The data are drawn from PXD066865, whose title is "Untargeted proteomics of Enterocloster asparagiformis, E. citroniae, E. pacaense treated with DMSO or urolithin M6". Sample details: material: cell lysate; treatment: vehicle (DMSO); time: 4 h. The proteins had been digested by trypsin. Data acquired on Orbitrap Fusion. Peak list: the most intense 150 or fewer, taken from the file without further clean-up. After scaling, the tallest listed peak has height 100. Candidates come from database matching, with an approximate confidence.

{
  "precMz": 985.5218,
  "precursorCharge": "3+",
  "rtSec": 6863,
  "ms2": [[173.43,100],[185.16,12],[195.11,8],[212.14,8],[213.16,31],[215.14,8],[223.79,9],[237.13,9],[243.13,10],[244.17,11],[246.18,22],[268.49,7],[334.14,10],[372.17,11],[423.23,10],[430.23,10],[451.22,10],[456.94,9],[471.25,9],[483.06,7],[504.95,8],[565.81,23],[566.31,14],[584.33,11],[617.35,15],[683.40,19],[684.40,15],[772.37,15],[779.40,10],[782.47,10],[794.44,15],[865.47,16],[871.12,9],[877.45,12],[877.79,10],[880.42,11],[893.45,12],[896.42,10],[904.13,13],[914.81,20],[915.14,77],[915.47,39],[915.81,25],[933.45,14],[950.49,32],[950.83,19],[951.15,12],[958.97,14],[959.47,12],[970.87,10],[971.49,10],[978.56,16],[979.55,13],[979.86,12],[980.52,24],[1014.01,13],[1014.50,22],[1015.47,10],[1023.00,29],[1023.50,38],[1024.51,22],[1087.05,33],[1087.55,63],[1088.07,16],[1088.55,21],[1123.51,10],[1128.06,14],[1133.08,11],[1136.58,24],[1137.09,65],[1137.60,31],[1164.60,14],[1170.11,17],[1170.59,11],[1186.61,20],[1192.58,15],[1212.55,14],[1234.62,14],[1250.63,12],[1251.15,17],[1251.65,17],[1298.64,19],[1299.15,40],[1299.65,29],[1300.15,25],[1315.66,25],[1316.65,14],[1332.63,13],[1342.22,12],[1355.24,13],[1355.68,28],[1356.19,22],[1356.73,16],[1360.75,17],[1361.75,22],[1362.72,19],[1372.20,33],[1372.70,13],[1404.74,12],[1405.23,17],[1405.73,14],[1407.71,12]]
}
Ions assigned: a2 = 185.16, b2 = 213.16, y2 = 246.18, LEE internal = 372.17, y7++ = 423.23, y9++ = 565.81, y9++ isotope = 566.31, b5 = 584.33, y5 = 617.35, b6 = 683.40, b6 isotope = 684.40, y13-NH3++ = 772.37, b7 = 782.47, y23+++ = 914.81, y16++ = 958.97, y16++ isotope = 959.47, parent-NH3+++ = 979.86, y17-H2O++ = 1014.01, y17-NH3++ = 1014.50, y17++ = 1023.00, y17++ isotope = 1023.50, y18++ = 1087.05, y18++ isotope = 1087.55, y19-NH3++ = 1128.06, y19++ = 1136.58, y19++ isotope = 1137.09, y19++ 2nd isotope = 1137.60, y21++ = 1250.63, b22++ = 1298.64, b22++ isotope = 1299.15, b22++ 2nd isotope = 1299.65, b22++ 3rd isotope = 1300.15, y11-NH3 = 1315.66, y23-H2O++ = 1362.72, b24++ = 1404.74
Best candidate: LVLEEVVKQENIEVSDERLDEEIVK, probability 99%
Calculated monoisotopic mass: 2953.5496 Da; Explained intensity: 41%; Backbone bonds with an ion: 13 of 24; Order taken from the database: L1-V2, L3-E4, E10-D16, E17-R18, L19-D20